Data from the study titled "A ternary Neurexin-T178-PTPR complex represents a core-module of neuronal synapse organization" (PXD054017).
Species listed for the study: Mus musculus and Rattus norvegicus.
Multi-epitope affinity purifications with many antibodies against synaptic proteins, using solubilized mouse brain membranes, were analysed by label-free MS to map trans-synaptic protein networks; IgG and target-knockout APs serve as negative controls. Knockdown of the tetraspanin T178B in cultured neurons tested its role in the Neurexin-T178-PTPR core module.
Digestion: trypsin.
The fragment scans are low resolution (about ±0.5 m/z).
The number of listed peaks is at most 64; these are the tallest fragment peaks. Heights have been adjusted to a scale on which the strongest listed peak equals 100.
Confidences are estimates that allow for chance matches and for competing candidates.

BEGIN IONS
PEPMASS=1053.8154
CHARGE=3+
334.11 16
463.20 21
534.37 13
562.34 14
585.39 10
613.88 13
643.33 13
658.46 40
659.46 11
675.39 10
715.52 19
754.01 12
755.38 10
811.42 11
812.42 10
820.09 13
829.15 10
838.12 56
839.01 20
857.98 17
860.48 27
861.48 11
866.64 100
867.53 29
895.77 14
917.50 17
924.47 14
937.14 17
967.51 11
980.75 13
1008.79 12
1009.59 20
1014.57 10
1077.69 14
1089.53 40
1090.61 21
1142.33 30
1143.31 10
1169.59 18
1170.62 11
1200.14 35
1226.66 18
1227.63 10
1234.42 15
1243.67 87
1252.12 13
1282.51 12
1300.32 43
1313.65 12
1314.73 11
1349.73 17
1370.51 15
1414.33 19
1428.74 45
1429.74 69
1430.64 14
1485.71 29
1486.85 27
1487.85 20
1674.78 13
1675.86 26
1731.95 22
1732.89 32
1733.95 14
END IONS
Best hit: FWEVISDEHGIDPTGSYHGDSD[Carbamidomethyl]LQLER - less likely; FWEVISDEHGIDPTGSYHGDSDLQLE[Carbamidomethyl]R - less likely; FWEVISDEHGIDPTGSYHGD[Carbamidomethyl]SDLQLER - less likely
Localization is not certain.
Measured neutral mass: 3158.424 Da
Fragment ions, taking the likeliest candidate:
b2+ 334.11
b3+ 463.20
b4+ 562.34
y10++ 613.88
y5+ 658.46
y5+ M+1 659.46
b5+ 675.39
y15++ 866.64
y7+ 917.50
b17++ 967.51
y17++ 980.75
y8-H2O+ 1014.57
y19++ 1077.69
y9+ 1089.53
y9+ M+1 1090.61
y20++ 1142.33
y10+ 1226.66
y10+ M+1 1227.63
b11+ 1313.65
b11+ M+1 1314.73
b25++ or b12+ 1428.74
y15+ 1731.95